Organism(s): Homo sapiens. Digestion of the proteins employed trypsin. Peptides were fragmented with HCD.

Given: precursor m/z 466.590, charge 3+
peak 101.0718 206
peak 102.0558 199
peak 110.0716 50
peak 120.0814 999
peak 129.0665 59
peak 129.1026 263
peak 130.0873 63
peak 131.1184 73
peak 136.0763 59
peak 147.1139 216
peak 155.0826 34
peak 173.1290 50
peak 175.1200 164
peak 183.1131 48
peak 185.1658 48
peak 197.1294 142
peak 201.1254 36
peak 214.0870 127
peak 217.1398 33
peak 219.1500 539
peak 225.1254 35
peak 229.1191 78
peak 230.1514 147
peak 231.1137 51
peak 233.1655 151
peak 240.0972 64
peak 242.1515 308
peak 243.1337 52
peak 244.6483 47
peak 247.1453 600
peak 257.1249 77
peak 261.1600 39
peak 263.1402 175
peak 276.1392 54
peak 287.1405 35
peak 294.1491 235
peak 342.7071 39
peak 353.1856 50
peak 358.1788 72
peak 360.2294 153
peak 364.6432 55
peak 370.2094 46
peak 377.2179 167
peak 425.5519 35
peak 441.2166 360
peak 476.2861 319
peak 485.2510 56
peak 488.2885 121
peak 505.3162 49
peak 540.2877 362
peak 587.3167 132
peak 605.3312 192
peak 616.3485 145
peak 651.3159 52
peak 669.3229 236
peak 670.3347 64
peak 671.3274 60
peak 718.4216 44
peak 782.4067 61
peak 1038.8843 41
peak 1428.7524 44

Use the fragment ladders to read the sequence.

The 3+ precursor at m/z 466.590 corresponds to a neutral mass of 1396.748 Da.

Stepping through the y ions from the C-terminus, beginning from water plus a proton (19.018):
y1 147.1139: +128.0961 = K
y2 294.1491: +147.0352 = M(+15.99)
y3 441.2166: +147.0675 = F
y4 540.2877: +99.0711 = V
y5 669.3229: +129.0352 = E
y6 782.4067: +113.0838 = L/I
Intact peptide (MH+) less the final y ion: 615.35 = a gap, not read here

Reading from the N-terminal end, the b series starts at a proton (1.007):
b2 247.1453: +246.1380 = a gap consistent with F + V
b3 360.2294: +113.0841 = L/I
b4 488.2885: +128.0591 = Q
b5 616.3485: +128.0600 = Q

Combined: <gap 246.1380>LQQLEVFM[Oxidation]K. These steps give only the mass of each gap. Any L could be I.

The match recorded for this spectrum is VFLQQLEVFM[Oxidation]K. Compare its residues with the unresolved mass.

- VF: calculated 246.137, observed 246.1380
Peptide mass: 1396.742 Da (calculated).

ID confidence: firm, 99%
Peaks accounted for: Imm-F 120.0814, b2 247.1453, a2 219.1500, y4 540.2877, y3 441.2166, y4-64 476.2861, LQ internal 242.1515, y1-18 129.1026, y5 669.3229, y2 294.1491, y1 147.1139, Imm-Q 101.0718, Imm-E 102.0558, y5-64 605.3312, y3-64 377.2179, b3 360.2294, FL-28 internal 233.1655, y2-64 230.1514, b5 616.3485, b4 488.2885, EV internal 229.1191, QQ internal 257.1249, y1-17 130.0873, y6 782.4067, y2-18 276.1392, y5-18 651.3159, LE internal 243.1337, LQQ internal 370.2094, FL internal 261.1600, EV-28 internal 201.1254, LE-18 internal 225.1254